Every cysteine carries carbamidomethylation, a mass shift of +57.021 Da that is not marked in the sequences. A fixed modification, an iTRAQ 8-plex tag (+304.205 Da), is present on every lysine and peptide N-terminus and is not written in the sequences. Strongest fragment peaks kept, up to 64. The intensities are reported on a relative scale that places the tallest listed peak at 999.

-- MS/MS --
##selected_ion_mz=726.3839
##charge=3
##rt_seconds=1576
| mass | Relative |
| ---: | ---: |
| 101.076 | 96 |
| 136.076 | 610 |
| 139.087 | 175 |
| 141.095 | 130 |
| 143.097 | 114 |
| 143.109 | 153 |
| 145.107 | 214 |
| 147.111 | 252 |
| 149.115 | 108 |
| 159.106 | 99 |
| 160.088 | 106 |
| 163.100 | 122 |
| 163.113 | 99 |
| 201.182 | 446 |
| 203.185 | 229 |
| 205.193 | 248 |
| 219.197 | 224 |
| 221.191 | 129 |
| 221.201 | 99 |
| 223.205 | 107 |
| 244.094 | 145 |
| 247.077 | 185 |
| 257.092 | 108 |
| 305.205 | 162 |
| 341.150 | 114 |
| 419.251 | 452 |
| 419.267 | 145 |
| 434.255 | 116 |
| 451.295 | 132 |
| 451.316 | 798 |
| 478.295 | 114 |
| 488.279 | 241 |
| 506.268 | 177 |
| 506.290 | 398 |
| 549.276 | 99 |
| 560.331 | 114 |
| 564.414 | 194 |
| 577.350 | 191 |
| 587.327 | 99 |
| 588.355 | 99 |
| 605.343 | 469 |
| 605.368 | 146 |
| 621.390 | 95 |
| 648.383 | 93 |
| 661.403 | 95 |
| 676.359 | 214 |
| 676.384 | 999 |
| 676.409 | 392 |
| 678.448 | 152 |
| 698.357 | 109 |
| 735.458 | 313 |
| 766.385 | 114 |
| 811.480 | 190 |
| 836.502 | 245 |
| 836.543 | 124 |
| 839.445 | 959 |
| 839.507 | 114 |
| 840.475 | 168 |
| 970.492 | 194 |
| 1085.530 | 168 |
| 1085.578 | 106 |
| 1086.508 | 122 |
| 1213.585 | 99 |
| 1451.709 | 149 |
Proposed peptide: NSVAYMDQQTGNLK (confident)
Modified residues: only the fixed ones; Elemental formula: C79[13C]14H153N25[15N]2O30S; Calculated monoisotopic mass: 2176.1408 Da; Bond coverage: 12 of 13; Neutral mass: 2176.130 Da; Order not fixed by the main ion series: N12-L13
Assignments: 136.076: immonium Y, 419.251: b1, 451.316: y1, 478.295: a2, 488.279: b2-H2O, 506.290: b2, 577.350: a3, 605.368: b3, 661.403: y3-NH3, 676.384: b4, 678.448: y3, 735.458: y4, 836.502: y5, 839.445: b5, 970.492: b6, 1085.530: b7, 1213.585: b8

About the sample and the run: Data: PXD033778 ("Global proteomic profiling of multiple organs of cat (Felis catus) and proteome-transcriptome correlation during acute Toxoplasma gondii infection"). Biological source: Felis catus. For digestion, trypsin was used. The instrument in this experiment was TripleTOF 5600.